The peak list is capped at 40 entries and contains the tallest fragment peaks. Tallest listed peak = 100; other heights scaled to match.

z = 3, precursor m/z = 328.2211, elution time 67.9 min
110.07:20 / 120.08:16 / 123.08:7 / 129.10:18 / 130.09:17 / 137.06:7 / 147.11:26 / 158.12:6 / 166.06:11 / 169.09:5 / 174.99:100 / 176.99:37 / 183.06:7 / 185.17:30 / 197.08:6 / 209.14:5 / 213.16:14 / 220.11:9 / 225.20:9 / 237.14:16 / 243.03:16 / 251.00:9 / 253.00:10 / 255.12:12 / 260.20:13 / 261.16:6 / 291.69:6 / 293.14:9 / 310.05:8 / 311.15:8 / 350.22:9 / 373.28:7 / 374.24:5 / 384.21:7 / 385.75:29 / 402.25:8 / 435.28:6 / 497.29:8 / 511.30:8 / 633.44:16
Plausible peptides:
  LVHFLLLK (prob. 99%)
Error: +4.0 ppm; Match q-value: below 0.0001; Residues the ladder does not order: none
Assigned peaks: [(185.17, "a2"), (385.75, "y6++"), (147.11, "y1"), (110.07, "Imm-H"), (129.10, "y1-H2O"), (130.09, "y1-NH3"), (120.08, "Imm-F"), (633.44, "y5"), (213.16, "b2"), (260.20, "y2"), (350.22, "b3"), (497.29, "b4"), (511.30, "int. HFLL"), (373.28, "y3"), (384.21, "int. VHF"), (435.28, "y7++"), (374.24, "int. FLL")]

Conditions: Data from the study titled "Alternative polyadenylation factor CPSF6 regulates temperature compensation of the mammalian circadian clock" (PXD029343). The sample is from Homo sapiens. The sample: strain: U-2 OS; material: cells. The sample was digested using trypsin. Which instrument and fragmentation? Q Exactive HF and HCD.